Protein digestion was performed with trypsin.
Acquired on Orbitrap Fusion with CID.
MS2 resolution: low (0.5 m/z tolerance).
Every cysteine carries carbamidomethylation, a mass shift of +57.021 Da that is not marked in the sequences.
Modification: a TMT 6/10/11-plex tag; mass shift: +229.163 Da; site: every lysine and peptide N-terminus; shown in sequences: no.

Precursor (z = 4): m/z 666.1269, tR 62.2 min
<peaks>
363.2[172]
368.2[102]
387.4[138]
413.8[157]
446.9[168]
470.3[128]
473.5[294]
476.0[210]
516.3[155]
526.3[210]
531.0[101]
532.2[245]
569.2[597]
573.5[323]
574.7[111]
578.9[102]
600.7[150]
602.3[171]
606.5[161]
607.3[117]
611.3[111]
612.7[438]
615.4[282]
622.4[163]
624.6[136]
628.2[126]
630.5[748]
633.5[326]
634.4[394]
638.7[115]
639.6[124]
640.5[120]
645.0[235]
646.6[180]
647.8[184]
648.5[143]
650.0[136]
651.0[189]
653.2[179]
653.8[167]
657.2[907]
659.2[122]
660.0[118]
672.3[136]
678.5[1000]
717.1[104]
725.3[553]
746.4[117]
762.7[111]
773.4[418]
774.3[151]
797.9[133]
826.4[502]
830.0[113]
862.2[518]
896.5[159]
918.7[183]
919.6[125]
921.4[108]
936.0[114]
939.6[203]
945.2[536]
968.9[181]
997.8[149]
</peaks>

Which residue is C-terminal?
Arginine, R.

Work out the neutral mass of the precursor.
It comes to 2660.478 Da, via (m/z − 1.00728) × 4.

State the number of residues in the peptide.
23 residues long.

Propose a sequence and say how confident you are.
SAGAVGTPQKPAAQLTGPASHTR (prob. 0.99)

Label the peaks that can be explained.
b4 516.3, b5 615.4, y16^3 630.5, y13^2 653.8, b6 672.3, b10^2 678.5, y7 725.3, b12^2 762.7, b7 773.4, b7+i 774.3, b13^2 797.9, y8 826.4, b14^2 862.2, y15^2 896.5, b15^2 918.7, y9 939.6, y16^2 945.2, b17^2 997.8

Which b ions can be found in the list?
b4, b5, b6, b7, b10, b12, b13, b14, b15 and b17.